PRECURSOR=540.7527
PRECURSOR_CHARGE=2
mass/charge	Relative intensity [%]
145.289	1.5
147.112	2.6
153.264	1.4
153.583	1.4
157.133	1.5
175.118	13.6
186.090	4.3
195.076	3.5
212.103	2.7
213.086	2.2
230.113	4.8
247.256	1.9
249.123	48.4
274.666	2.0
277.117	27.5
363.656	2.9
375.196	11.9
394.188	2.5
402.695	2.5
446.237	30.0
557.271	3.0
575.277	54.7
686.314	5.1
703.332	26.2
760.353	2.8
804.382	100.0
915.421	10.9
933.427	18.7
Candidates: {"FETQEAAER": "99%"}
Mods: none
Chemical formula: C45H69N13O18
Precursor mass error: +2.3 ppm
Cleavages seen: 7 of 8
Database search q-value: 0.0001
From protein: Polyadenylate-binding protein 1 (PABPC1, P11940)
Measured neutral mass: 1079.491 Da
Order not shown by the fragments: A7-E8
Marked peaks: 175.118: y1 | 212.103: internal-TQ-H2O | 230.113: internal-TQ | 249.123: a2 | 277.117: b2 | 375.196: y3 | 402.695: y7²⁺ | 446.237: y4 | 557.271: y5-H2O | 575.277: y5 | 686.314: y6-NH3 | 703.332: y6 | 804.382: y7 | 915.421: y8-H2O | 933.427: y8

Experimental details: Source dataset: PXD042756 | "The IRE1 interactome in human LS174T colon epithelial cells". Species of origin: Homo sapiens. Sample conditions: strain: LS174T; material: colon epithelial cell line. Proteins were cut into peptides with trypsin. What were the spectra measured on? Q Exactive. Fragment m/z values are singly charged equivalents where a charge could be assigned, and as recorded otherwise.